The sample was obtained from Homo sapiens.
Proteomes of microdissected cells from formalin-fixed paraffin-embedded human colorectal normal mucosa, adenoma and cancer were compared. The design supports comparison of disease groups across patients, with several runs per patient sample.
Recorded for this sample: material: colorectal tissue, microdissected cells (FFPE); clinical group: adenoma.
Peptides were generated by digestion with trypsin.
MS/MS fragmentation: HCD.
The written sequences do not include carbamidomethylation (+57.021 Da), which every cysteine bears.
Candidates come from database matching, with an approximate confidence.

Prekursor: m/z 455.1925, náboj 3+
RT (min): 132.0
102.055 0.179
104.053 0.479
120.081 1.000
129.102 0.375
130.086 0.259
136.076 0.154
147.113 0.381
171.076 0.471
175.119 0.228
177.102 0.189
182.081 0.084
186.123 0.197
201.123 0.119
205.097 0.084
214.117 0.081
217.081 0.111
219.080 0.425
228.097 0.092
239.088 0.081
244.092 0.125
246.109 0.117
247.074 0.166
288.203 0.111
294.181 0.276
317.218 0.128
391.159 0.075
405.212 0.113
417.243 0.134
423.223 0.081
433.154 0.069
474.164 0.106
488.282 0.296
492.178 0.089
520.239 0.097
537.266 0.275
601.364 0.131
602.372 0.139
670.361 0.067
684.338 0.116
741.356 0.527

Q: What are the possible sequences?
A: DMSGTMGFNEFK
Confidence in the match: very high, 99%

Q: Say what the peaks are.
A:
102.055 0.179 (immonium E)
104.053 0.479 (immonium M)
120.081 1.000 (immonium F)
129.102 0.375 (y1-H2O)
130.086 0.259 (y1-NH3)
136.076 0.154 (?)
147.113 0.381 (y1)
171.076 0.471 (?)
175.119 0.228 (?)
177.102 0.189 (internal GF-CO)
182.081 0.084 (?)
186.123 0.197 (?)
201.123 0.119 (?)
205.097 0.084 (internal GF)
214.117 0.081 (?)
217.081 0.111 (?)
219.080 0.425 (a2)
228.097 0.092 (internal SGT-H2O)
239.088 0.081 (?)
244.092 0.125 (internal NE)
246.109 0.117 (internal SGT)
247.074 0.166 (b2)
288.203 0.111 (?)
294.181 0.276 (y2)
317.218 0.128 (?)
391.159 0.075 (internal FNE)
405.212 0.113 (y3-H2O)
417.243 0.134 (?)
423.223 0.081 (y3)
433.154 0.069 (?)
474.164 0.106 (b5-H2O)
488.282 0.296 (?)
492.178 0.089 (b5)
520.239 0.097 (y4-NH3)
537.266 0.275 (y4)
601.364 0.131 (?)
602.372 0.139 (?)
670.361 0.067 (?)
684.338 0.116 (y5)
741.356 0.527 (y6)